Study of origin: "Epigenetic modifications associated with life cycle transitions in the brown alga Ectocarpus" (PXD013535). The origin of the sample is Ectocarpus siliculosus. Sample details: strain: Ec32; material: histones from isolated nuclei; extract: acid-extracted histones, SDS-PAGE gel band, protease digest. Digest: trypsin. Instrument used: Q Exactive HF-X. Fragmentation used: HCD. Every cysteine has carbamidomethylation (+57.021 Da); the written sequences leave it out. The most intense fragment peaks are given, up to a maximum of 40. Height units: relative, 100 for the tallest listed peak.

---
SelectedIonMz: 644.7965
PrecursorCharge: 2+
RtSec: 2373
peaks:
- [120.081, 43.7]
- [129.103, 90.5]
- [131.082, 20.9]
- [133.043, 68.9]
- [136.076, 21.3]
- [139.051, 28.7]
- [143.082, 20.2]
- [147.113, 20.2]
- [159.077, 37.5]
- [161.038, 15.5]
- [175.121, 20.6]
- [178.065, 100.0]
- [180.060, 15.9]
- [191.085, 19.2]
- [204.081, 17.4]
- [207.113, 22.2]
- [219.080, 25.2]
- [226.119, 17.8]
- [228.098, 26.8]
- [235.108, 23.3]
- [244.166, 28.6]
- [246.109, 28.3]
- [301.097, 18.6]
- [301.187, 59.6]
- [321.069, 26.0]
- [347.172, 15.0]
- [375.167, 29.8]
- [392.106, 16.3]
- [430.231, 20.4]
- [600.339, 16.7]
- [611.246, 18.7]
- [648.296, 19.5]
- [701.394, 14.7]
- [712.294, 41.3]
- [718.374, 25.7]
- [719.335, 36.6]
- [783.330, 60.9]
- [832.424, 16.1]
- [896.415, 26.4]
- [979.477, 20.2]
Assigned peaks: imm F at 120.081 | a(2) at 131.082 | b(2) at 159.077 | y(1) at 175.121 | b(3)-H2O at 228.098 | b(3) at 246.109 | b(4)-H2O at 375.167 | y(5) at 611.246 | y(6)-CH4SO at 648.296 | y(6) at 712.294 | y(7)-CH4SO at 719.335 | y(7) at 783.330 | y(8) at 896.415
Best candidate: SASFLATSSM[Oxidation]DR (confidence 99%)
Matched intensity: 34%
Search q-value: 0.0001
Source protein: Pre-mRNA-processing factor 19 (Esi_0089_0051, D7G8G6)
Location: 490-501
Organism: Ectocarpus siliculosus
Precursor neutral mass: 1287.578 Da
Residues whose order the peaks leave open: S1-A2, S8-D11